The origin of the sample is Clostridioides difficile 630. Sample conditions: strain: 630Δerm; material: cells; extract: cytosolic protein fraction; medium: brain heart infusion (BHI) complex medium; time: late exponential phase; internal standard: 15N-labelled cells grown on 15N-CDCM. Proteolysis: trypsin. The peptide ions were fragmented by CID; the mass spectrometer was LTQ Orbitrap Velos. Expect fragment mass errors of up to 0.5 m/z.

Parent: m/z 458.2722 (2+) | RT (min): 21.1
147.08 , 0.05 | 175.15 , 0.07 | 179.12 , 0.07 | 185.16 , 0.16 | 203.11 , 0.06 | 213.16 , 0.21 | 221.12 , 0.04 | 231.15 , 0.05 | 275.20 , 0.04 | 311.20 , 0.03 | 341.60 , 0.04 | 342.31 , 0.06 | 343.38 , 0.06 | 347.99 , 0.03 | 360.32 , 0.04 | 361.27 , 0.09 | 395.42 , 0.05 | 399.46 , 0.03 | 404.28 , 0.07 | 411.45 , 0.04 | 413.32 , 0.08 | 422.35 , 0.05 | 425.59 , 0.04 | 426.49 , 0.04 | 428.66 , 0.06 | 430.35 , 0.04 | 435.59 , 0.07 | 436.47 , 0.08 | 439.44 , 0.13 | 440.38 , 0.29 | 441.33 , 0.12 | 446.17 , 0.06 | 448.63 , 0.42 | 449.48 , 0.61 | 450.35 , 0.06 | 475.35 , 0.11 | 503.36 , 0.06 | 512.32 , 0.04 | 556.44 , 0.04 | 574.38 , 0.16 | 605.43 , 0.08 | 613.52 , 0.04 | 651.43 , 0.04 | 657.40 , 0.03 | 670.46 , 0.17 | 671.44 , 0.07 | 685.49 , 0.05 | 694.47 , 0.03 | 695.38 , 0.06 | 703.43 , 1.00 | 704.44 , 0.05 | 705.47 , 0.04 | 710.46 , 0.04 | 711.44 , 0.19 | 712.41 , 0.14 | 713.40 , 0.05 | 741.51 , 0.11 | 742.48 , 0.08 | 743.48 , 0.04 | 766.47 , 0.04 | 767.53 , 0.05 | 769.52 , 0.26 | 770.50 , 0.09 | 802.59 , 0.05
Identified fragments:
147.08 y_1
360.32 y_4
556.44 b_5
670.46 b_7
769.52 b_8
741.51 y_8-18 or a_8
449.48 p-18(2+)
671.44 b_7 13C
770.50 b_8 13C
Hits:
- RLASQGGVK (95%)
Modifications: none; Calculated mass: 914.5298 Da; Matched intensity: 22%; Bond coverage: 3 of 8; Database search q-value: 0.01; Taxon: Clostridioides difficile; Precursor neutral mass: 914.530 Da; Order not shown by the fragments: R1-Q5